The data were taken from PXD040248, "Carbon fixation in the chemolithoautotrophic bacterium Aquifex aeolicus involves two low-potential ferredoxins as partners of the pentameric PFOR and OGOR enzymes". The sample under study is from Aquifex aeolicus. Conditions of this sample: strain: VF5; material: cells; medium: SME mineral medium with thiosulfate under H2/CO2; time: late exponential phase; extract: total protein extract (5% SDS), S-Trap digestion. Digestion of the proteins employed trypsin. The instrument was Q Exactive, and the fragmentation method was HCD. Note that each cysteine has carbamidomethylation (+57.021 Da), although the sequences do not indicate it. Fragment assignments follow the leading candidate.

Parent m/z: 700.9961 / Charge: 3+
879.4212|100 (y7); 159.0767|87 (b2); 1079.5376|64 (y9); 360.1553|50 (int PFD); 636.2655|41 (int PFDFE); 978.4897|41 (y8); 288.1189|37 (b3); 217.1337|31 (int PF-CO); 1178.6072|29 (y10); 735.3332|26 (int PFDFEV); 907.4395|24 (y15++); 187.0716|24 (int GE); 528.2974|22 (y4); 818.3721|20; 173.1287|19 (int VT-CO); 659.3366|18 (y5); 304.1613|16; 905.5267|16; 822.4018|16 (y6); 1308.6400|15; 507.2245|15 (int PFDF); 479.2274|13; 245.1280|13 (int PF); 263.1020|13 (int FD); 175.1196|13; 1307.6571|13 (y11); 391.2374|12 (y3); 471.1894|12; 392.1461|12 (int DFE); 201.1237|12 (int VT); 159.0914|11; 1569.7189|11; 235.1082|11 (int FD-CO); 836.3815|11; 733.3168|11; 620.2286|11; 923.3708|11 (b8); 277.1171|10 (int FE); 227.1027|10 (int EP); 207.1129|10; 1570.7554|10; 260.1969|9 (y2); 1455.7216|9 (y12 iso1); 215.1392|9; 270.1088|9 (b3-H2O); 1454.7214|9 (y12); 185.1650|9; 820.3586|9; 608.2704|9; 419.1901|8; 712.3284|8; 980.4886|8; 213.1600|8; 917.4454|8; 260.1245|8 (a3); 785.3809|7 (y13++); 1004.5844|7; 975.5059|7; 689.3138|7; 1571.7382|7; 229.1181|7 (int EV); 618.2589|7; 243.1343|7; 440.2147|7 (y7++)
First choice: TGEPFDFEVTVGYMHMLK
Match probability: 99%
Modifications: none; Precursor error: -1.5 ppm; Matched intensity: 74%; Cleavages seen: 14 of 17; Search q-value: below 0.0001; Organism: Aquifex aeolicus; Measured neutral mass: 2099.966 Da